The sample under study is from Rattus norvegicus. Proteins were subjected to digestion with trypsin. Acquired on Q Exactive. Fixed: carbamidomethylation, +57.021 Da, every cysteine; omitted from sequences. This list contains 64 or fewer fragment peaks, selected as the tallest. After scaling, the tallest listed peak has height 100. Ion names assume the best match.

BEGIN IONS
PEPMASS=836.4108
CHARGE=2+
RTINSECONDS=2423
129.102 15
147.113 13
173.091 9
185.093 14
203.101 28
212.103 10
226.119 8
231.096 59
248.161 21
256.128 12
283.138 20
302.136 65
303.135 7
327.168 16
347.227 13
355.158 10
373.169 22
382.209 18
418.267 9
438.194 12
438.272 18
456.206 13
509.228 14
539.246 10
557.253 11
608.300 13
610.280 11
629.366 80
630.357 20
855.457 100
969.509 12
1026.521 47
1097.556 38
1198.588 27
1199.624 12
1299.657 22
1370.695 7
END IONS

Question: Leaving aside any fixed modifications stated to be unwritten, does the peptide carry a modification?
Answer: No reportable modification.

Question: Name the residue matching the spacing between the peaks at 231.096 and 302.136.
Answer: That is a gap of 71.040, so it matches alanine (A) (residue mass 71.037).

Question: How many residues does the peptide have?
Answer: Peptide length = 17 residues.

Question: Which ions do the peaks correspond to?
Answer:
855.46	y8
629.37	y6
302.14	b3
231.10	b2
1026.52	y10
1097.56	y11
203.10	a2
1198.59	y12
373.17	b4
1299.66	y13
248.16	y2
283.14	int. PNA
382.21	int. PNAV
129.10	y1-H2O
147.11	y1
456.21	b5-H2O
347.23	y3
608.30	int. PEPNAV
969.51	y9
557.25	b6-H2O
355.16	b4-H2O
212.10	int. NP
173.09	int. AT
418.27	y4
1370.70	y14

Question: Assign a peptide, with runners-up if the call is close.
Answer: TEAATTAGNPEPNAVTK (confident)

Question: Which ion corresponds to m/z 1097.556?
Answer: You are looking at y11 at m/z 1097.556, which corresponds to the last 11 residues (AGNPEPNAVTK), charge 1+.